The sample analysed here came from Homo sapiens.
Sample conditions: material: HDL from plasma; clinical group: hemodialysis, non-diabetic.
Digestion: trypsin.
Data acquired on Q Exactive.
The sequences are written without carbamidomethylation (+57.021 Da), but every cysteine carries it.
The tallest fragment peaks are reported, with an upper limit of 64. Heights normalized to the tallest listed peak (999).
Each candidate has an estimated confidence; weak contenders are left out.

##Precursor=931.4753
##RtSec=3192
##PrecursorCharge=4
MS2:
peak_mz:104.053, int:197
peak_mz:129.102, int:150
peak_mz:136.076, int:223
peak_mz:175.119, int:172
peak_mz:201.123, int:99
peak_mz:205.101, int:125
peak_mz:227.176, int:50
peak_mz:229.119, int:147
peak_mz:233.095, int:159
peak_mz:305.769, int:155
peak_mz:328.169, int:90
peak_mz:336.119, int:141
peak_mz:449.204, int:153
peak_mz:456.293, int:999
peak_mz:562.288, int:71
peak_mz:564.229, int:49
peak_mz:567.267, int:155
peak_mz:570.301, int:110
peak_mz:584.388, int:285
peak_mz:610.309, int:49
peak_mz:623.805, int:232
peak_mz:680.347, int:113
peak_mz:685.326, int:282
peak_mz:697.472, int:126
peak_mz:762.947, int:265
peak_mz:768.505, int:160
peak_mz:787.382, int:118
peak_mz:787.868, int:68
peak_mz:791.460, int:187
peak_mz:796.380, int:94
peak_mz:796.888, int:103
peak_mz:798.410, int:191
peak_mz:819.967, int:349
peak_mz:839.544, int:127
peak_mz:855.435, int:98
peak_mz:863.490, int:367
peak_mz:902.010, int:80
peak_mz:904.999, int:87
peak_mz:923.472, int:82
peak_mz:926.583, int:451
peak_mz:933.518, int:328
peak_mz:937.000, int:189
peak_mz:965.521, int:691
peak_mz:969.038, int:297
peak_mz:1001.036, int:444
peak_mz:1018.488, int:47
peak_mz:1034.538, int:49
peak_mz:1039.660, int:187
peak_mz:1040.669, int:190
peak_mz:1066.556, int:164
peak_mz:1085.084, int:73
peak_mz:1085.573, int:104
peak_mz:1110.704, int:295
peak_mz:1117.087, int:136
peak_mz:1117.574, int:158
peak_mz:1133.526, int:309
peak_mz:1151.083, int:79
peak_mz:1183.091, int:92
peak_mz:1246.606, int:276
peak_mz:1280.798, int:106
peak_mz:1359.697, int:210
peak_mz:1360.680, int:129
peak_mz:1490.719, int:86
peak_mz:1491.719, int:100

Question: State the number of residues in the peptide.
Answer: The peptide is 37 residues long.

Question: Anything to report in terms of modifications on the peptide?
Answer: Yes, the peptide is modified: oxidation on M19 and oxidation on M24.

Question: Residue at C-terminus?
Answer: R (arginine).

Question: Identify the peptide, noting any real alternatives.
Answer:
#1 GRDGAIDLGYDLLMTMAGM(ox)SGGPM(ox)GLAISAALKPALR (prob. 98%)

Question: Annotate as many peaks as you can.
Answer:
456.293: y4
965.521: y20++
926.583: y9
1001.036: y21++
863.490: y18++
819.967: y17++
933.518: y20-CH4SO++
1133.526: b11
969.038: y21-CH4SO++
1110.704: y11
584.388: y5
685.326: b7
1246.606: b12
762.947: y15++
623.805: b12++
136.076: imm(Y)
1359.697: b13
104.053: imm(M)
798.410: b8
1040.669: y10 isotope
937.000: y19++
791.460: y16++
1039.660: y10
175.119: y1
1066.556: y22++
768.505: y7
233.095: MT internal
567.267: b11++
449.204: DLGY internal
229.119: ID internal
336.119: GYD internal
1117.087: y23++
839.544: y8
697.472: y6
205.101: MT-CO internal
787.382: b15-H2O++
680.347: b13++
570.301: b6
1280.798: y13
796.888: b15++ isotope
1491.719: b14 isotope
201.123: IS internal
855.435: b9
796.380: b15++
1490.719: b14
1085.084: y23-CH4SO++
787.868: b15-NH3++
227.176: LL internal
1018.488: b10

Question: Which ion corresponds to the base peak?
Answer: m/z 456.293 is due to y4, that is, the last 4 residues (PALR), charge 1+.

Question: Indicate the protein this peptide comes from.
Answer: Apolipoprotein F (APOF, Q13790), residues 214 to 250.